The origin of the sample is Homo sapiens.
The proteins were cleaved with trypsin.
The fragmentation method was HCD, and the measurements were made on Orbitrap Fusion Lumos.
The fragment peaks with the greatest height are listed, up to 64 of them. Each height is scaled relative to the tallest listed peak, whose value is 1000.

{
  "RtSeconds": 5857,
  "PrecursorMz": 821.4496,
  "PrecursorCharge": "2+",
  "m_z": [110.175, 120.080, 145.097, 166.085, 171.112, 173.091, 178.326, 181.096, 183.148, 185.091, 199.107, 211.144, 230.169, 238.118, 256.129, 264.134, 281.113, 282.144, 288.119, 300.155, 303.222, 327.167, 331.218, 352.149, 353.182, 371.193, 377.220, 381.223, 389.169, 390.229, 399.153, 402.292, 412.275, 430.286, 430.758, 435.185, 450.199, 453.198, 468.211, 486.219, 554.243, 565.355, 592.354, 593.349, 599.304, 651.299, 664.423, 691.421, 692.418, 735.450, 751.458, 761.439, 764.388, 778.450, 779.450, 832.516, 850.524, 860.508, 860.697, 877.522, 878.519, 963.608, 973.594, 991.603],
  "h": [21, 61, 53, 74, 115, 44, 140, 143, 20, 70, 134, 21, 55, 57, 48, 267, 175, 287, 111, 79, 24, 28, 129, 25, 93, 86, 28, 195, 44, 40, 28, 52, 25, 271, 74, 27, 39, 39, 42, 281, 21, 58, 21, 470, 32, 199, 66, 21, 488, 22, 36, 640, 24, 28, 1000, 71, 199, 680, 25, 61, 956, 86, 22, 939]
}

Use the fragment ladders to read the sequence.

The precursor ion at m/z 821.4496 carries charge 2+, so its neutral mass is 1640.885 Da.

y series, read from the C-terminus, starting from water plus a proton (19.018):
y1 166.085: +147.067 = F
y2 281.113: +115.028 = D
y3 352.149: +71.036 = A
y4 453.198: +101.049 = T
y5 554.243: +101.045 = T
y6 651.299: +97.056 = P
y7 764.388: +113.089 = L/I
Last y ion to whole peptide (MH+): 877.50 = a gap, not read here

The b series goes from the N-terminus, and its starting value is a proton (1.007):
b1 331.218: +330.211 = T with the terminal +229.16
b2 430.286: +99.068 = V
b3 593.349: +163.063 = Y
b4 692.418: +99.069 = V
b5 779.450: +87.032 = S
b6 878.519: +99.069 = V
b7 991.603: +113.084 = L/I

For the matched peptide, [TMT6plex]-TVYVSVLPTTADF, the calculated mass is 1640.886 Da. The masses do not tell L from I, so that choice is not read from the ladders.

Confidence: confident, 99%
Identified fragments:
y1: 166.085
y2: 281.113
y3: 352.149
y4: 453.198
y5: 554.243
y6: 651.299
y7: 764.388
b1: 331.218
b2: 430.286
b3: 593.349
b4: 692.418
b5: 779.450
b6: 878.519
b7: 991.603
y4-18: 435.185
b2-18: 412.275
b5-18: 761.439
b6-18: 860.508
b7-18: 973.594
a1: 303.222
a2: 402.292
a3: 565.355
a4: 664.423
a5: 751.458
a6: 850.524
a7: 963.608
int TA-28: 145.097
int PT-28: 171.112
int TA: 173.091
int PT-18: 181.096
int LP-28: 183.148
int PT: 199.107
int LP: 211.144
int PTT-18: 282.144
int TAD: 288.119
int PTT: 300.155
int PTTA: 371.193
int TTAD: 389.169
int PTTAD: 486.219
imm F: 120.080
intact tag: 230.169